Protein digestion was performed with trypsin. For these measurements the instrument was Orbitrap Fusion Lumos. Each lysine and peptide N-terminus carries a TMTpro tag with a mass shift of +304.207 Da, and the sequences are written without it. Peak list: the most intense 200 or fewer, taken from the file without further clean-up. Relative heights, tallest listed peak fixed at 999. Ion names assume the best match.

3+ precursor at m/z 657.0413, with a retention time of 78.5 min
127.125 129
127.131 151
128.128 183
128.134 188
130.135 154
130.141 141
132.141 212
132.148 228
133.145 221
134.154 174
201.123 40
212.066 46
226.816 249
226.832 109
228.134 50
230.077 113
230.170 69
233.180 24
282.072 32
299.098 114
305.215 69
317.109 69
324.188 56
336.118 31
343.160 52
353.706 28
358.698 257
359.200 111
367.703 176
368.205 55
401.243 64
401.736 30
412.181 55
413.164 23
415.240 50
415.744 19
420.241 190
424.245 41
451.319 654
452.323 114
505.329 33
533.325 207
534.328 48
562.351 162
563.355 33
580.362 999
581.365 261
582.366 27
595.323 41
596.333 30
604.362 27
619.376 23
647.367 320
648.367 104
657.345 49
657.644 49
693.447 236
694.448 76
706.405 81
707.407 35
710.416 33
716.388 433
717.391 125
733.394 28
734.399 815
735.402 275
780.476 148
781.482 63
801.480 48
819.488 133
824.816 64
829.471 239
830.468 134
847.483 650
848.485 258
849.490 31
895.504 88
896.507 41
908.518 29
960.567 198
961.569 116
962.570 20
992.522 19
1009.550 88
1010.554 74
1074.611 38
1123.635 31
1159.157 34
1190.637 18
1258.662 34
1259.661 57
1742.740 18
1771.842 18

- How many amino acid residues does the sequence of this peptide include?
  It contains 12 residues.

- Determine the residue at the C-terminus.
  Lysine, K.

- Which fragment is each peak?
  580.362 [y2], 734.399 [b4], 451.319 [y1], 847.483 [b5], 716.388 [b4-H2O], 647.367 [b3], 735.402 [b4 iso1], 581.365 [y2 iso1], 848.485 [b5 iso1], 829.471 [b5-H2O], 693.447 [y3], 132.148 [tag reporter], 133.145 [tag reporter], 132.141 [tag reporter], 533.325 [b2], 960.567 [b6], 420.241 [b1], 128.134 [tag reporter], 128.128 [tag reporter], 134.154 [tag reporter], 562.351 [y2-H2O], 130.135 [tag reporter], 127.131 [tag reporter], 780.476 [y4], 130.141 [tag reporter], 830.468 [b5-H2O iso1], 819.488 [a5], 127.125 [tag reporter], 717.391 [b4-H2O iso1], 961.569 [b6 iso1], 452.323 [y1 iso1], 299.098 [int(NDS-H2O)], 230.077 [int(ND)], 648.367 [b3 iso1], 895.504 [y5], 1009.550 [y6], 706.405 [a4], 694.448 [y3 iso1], 1010.554 [y6 iso1], 317.109 [int(NDS)], 305.215 [whole tag], 781.482 [y4 iso1], 343.160 [int(IND)], 228.134 [int(IN)], 534.328 [b2 iso1], 896.507 [y5 iso1], 201.123 [int(SL)], 1074.611 [b7], 707.407 [a4 iso1], 1258.662 [b9-H2O], 563.355 [y2-H2O iso1], 505.329 [a2], 849.490 [b5 iso2], 582.366 [y2 iso2], 619.376 [a3], 962.570 [b6 iso2], 992.522 [y6-NH3]

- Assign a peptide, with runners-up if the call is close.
  DINSLINDSIEK (very high)

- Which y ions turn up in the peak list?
  y1, y2, y3, y4, y5 and y6.

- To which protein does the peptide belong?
  Chemotaxis protein (B9G79_06760, A0A1Z3N797), residues 498 to 509.